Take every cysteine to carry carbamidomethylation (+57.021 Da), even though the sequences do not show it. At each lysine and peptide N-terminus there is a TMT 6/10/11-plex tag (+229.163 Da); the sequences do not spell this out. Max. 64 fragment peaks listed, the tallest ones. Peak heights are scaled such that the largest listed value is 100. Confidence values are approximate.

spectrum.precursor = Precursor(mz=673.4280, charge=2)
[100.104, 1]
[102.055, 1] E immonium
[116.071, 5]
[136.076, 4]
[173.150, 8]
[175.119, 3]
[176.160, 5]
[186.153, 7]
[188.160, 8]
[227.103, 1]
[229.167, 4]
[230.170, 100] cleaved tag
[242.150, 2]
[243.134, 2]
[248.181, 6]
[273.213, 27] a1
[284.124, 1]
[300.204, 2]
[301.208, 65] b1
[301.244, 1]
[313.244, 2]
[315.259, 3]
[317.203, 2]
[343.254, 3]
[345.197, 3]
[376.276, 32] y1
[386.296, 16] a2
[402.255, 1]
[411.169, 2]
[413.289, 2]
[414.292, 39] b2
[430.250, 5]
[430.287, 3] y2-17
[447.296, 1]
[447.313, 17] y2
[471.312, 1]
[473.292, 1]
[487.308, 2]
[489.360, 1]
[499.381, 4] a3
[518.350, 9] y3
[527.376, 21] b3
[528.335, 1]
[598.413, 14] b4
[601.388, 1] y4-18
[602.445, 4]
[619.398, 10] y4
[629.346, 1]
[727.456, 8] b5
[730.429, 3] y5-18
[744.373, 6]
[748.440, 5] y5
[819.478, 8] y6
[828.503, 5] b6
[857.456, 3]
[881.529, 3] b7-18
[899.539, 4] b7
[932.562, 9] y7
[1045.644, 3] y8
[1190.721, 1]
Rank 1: AILAETAAK [firm, 99%]
PTMs: only the fixed ones | Chemical formula: C55[13C]8H110N12[15N]2O17 | Calculated monoisotopic mass: 1344.8382 Da | Precursor error: +2.4 ppm | Source protein: V-type proton ATPase subunit E (EHUX00137_LOCUS45757, A0A7S3TX83) | Taxon: Emiliania huxleyi | Precursor neutral mass: 1344.841 Da | Order not fixed by the main ion series: none

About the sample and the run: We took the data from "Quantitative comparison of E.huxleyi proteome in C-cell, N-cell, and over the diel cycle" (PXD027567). Sample: Emiliania huxleyi. Digestion enzyme: trypsin. MS/MS on Q Exactive HF, fragmentation by HCD.